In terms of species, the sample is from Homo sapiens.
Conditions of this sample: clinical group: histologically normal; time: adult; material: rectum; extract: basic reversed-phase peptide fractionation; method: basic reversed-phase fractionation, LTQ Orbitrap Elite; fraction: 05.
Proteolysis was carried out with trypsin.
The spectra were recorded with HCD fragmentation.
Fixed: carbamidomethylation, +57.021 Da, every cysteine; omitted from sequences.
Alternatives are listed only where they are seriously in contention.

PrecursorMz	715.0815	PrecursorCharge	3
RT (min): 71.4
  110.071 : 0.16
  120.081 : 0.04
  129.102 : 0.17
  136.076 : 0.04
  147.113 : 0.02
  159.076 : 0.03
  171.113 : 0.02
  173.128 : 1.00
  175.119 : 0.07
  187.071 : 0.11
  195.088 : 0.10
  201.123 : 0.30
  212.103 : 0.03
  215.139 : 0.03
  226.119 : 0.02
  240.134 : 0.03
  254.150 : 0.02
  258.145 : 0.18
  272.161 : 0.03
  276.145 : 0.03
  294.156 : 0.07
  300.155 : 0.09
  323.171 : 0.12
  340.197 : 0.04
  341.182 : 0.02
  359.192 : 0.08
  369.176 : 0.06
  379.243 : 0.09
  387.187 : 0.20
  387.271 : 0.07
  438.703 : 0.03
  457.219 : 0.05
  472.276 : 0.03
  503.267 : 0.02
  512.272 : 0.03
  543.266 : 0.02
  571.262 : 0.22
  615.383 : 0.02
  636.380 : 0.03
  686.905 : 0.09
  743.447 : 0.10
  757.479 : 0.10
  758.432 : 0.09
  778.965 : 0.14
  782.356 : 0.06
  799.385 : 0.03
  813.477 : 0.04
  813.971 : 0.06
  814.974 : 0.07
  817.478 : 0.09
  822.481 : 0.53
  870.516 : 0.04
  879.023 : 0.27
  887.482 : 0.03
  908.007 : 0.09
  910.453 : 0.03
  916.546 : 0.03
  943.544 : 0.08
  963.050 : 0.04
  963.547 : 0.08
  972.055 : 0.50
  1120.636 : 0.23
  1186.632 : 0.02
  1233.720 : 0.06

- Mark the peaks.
  147.113: y1
757.479: y6
379.243: y6²⁺
943.544: y8
472.276: y8²⁺
636.380: y11²⁺
686.905: y12²⁺
743.447: y13²⁺
778.965: y14²⁺
822.481: y15²⁺
879.023: y16²⁺
972.055: y18²⁺
201.123: b2
258.145: b3
387.187: b4
129.102: y1-H2O
813.477: y15-H2O²⁺
813.971: y15-NH3²⁺
870.516: y16-NH3²⁺
963.050: y18-H2O²⁺
963.547: y18-NH3²⁺
240.134: b3-H2O
369.176: b4-H2O
173.128: a2
359.192: a4
159.076: int SA
171.113: int LG
187.071: int GE
215.139: int LT
254.150: int ISA-H2O
272.161: int ISA
300.155: int LGE

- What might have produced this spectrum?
  SLGEISALTSKLADLRRQGK
Assignment confidence: very high, 99%
Other possibilities: none